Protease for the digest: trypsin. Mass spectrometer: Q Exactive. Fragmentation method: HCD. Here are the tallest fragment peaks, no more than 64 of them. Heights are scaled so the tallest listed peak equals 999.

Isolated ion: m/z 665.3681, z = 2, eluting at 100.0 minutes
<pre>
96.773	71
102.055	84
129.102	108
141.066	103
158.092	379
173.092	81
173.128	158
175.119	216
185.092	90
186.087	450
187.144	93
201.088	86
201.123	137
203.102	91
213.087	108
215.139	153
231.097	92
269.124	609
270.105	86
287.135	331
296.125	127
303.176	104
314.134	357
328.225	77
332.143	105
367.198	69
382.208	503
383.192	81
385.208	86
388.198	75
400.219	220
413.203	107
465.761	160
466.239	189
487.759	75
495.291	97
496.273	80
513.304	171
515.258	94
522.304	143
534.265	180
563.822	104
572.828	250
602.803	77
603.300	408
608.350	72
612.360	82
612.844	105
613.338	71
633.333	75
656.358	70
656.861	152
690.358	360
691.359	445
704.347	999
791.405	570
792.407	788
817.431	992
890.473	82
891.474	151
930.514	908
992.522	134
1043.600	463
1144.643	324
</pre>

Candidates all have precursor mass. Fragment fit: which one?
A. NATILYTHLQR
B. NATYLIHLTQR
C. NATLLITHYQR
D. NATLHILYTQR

Answer: C
b and y ions with a match: 14 for A, 9 for B, 17 for C and 12 for D.

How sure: fairly confident
Fragment ions: 158.09 a2, 173.09 internal AT, 175.12 y1, 186.09 b2, 187.14 internal TL-28, 215.14 internal TL, 269.12 b3-18, 270.11 b3-17, 287.14 b3, 303.18 y2, 328.23 internal TLL, 382.21 b4-18, 383.19 b4-17, 400.22 b4, 465.76 y7(2+), 466.24 y3, 495.29 b5-18, 496.27 b5-17, 513.30 b5, 515.26 internal ITHY, 522.30 y8(2+), 563.82 y9-18(2+), 572.83 y9(2+), 603.30 y4, 608.35 y10(2+), 656.36 parent-18(2+), 704.35 y5, 817.43 y6, 930.51 y7, 1043.60 y8, 1144.64 y9